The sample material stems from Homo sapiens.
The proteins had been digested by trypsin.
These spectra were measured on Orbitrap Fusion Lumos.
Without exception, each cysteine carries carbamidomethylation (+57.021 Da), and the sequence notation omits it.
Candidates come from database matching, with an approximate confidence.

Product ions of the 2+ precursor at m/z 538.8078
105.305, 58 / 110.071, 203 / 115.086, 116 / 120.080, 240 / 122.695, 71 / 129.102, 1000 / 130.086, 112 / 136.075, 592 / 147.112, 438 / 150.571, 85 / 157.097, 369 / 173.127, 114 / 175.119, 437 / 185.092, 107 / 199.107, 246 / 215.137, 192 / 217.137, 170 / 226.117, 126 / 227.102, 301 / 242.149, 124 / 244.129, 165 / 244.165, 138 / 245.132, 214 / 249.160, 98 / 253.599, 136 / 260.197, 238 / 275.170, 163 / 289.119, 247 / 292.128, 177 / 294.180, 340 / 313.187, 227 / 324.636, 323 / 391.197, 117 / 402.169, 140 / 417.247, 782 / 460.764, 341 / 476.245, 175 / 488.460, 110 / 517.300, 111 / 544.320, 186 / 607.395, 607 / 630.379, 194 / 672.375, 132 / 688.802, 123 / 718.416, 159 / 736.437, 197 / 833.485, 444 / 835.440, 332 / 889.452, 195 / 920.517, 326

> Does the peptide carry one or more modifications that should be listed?
No modifications to list.

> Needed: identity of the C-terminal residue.
The residue is lysine (K).

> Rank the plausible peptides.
{"GVSPEPIHLK": 0.99}

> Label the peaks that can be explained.
imm(H) = 110.071 | a2 = 129.102 | y1-NH3 = 130.086 | y1 = 147.112 | b2 = 157.097 | SP internal = 185.092 | PE-CO internal = 199.107 | b3-H2O = 226.117 | PE internal = 227.102 | b3 = 244.129 | y2 = 260.197 | y7(2+) = 417.247 | y8(2+) = 460.764 | y5 = 607.395 | y6-H2O = 718.416 | y6 = 736.437 | y7 = 833.485 | y8 = 920.517

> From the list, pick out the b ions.
b2 and b3.

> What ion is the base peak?
Ion: a2. m/z: 129.102. Corresponds to the first 2 residues (GV), charge 1+, minus CO.

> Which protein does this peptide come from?
Dynamin-1-like protein (DNM1L, O00429), residues 124 to 133.

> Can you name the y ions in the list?
y1, y2, y5, y6, y7 and y8.